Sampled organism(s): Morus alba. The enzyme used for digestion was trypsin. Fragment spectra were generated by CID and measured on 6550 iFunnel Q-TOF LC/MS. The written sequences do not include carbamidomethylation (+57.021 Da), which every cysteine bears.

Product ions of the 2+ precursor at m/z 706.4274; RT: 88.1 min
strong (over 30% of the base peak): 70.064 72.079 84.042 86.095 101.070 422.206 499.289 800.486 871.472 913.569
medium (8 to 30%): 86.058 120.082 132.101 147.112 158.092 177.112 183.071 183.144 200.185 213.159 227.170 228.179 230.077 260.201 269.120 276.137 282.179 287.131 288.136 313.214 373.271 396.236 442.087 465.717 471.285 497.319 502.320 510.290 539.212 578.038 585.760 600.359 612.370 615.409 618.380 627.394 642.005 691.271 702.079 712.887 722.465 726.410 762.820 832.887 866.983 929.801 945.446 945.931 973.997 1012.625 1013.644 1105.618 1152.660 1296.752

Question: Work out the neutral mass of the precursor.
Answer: Taking the proton mass 1.00728 off the m/z and then multiplying by 2 gives 1410.840 Da.

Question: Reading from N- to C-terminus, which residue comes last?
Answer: Lysine, i.e. K.

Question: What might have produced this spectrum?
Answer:
  ASQLVLNAIEILK - confident, 99%

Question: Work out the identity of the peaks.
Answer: imm(Q) at 101.07 | imm(L/I) at 86.10 | y_8+ at 913.57 | b_5+ at 499.29 | imm(V) at 72.08 | y_7+ at 800.49 | y_11++ at 627.39 | b_7+ at 726.41 | b_3-H2O+ at 269.12 | b_3+ at 287.13 | y_9+ at 1012.63 | y_4+ at 502.32 | y_1+ at 147.11 | b_11+ at 1152.66 | y_2+ at 260.20 | y_5+ at 615.41 | y_11-H2O++ at 618.38 | b_6+ at 612.37